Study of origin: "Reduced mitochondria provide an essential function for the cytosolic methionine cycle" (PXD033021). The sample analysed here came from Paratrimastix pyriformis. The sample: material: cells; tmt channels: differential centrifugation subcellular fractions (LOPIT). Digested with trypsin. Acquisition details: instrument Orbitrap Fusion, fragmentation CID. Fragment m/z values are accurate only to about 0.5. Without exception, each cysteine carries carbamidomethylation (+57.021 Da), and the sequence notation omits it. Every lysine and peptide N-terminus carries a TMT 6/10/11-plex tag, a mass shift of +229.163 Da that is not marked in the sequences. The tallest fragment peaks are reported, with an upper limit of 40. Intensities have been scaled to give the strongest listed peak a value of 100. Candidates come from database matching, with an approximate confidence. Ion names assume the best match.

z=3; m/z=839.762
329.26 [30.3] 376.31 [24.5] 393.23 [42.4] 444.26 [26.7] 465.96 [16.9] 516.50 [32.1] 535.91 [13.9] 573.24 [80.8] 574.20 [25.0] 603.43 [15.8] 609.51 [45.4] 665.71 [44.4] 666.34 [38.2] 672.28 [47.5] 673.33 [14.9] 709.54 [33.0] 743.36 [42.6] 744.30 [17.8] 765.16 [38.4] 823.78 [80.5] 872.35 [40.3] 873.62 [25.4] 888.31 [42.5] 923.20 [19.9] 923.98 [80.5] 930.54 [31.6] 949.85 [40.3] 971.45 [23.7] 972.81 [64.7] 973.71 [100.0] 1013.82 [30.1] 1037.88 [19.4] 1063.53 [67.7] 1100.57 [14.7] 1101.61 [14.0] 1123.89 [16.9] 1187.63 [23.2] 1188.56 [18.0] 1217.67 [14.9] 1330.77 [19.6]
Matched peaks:
329.26 → y(3)
393.23 → b(1)
444.26 → y(4)
465.96 → b(7)++
573.24 → y(5)
574.20 → y(5) iso1
665.71 → b(11)++
672.28 → y(6)
673.33 → y(6) iso1
709.54 → b(12)++
743.36 → y(7)
744.30 → y(7) iso1
765.16 → b(13)-H2O++
823.78 → b(14)++
872.35 → y(8)
888.31 → b(15)++
930.54 → b(7)
971.45 → y(9)
972.81 → b(17)++
1037.88 → b(18)++
1100.57 → y(10)
1123.89 → b(20)++
1187.63 → y(11)
1188.56 → y(11) iso1
1217.67 → b(10)
1330.77 → b(11)
Shortlist:
1) YPGVANVTGEISEVEAVEDGPR, 99%
Molecular formula: C106[13C]4H174N27[15N]O39
Intensity explained: 61%
From protein: 60S ribosomal protein L5 (PAPYR_5505, A0ABQ8UHN3)
Species: Paratrimastix pyriformis
Order not fixed by the main ion series: P2-V7, T8-E10, P21-R22